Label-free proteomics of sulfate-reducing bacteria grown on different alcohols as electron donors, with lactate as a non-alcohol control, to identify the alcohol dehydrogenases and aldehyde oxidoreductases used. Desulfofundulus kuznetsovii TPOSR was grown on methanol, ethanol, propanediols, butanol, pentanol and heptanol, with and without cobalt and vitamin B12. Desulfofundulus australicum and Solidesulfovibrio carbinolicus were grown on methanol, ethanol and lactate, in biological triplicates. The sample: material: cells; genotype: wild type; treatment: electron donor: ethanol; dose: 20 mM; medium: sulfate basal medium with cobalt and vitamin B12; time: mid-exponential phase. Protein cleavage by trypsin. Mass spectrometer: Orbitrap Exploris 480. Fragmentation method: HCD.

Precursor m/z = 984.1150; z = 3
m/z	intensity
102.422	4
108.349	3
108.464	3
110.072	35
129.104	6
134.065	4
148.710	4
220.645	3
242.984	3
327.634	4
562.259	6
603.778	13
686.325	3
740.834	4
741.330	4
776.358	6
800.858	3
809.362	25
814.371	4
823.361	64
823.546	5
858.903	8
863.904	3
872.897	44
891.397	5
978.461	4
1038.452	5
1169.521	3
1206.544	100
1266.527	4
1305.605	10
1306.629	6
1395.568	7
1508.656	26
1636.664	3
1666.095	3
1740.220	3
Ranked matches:
1. YSSQDADRIDDELHVPAFDVDREGGGS [highly likely, 90%]
PTMs: none
Chemical formula: C123H184N36O49
Intensity explained: 73%
Bonds covered: 8 of 26
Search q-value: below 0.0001
From protein: PilZ domain-containing protein (C3Y92_08300, A0A4V0YQR6)
Observed mass: 2949.323 Da
Order not fixed by the main ion series: Y1-D11, P16-A17, F18-D19, V20-D21, R22-S27
Matched peaks: 110.072 (H immonium), 562.259 (y6), 603.778 (y12^2), 776.358 (y8), 823.361 (b14^2), 872.897 (b15^2), 1038.452 (y10), 1206.544 (y12), 1266.527 (b11), 1305.605 (y13), 1395.568 (b12), 1508.656 (b13)